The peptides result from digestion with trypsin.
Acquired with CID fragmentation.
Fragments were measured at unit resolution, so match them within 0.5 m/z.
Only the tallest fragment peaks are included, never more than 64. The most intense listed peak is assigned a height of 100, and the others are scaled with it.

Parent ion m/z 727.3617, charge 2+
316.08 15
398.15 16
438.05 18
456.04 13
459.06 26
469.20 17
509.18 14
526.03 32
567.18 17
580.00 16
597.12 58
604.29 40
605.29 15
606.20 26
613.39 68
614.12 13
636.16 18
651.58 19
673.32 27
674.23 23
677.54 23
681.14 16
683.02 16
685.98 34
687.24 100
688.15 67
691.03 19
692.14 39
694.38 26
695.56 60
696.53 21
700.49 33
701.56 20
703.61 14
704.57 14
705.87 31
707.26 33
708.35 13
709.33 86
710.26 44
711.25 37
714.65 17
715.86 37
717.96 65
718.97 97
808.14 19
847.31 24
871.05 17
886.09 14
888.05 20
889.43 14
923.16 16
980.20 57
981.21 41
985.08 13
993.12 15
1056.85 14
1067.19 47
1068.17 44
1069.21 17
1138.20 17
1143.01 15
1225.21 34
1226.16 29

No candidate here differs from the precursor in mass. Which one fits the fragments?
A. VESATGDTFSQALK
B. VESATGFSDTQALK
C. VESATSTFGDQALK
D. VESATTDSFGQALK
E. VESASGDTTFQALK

Select E (VESASGDTTFQALK). Matched fragment ions of the b and y series: 8 for A, 8 for B, 7 for C, 8 for D and 12 for E.

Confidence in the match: very high
Fragment matches: 459.06 [y_4]; 606.20 [y_5 +F]; 707.26 [y_6 +T]; 808.14 [y_7 +T]; 923.16 [y_8 +D]; 980.20 [y_9 +G]; 1067.19 [y_10 +S]; 1138.20 [y_11 +A]; 1225.21 [y_12 +S]; 613.39 [y_12++]; 677.54 [y_13++ +E]; 316.08 [b_3 +VES]; 456.04 [b_5-H2O]; 717.96 [p-H2O++]; 708.35 [y_6 iso1]; 981.21 [y_9 iso1]; 1226.16 [y_12 iso1]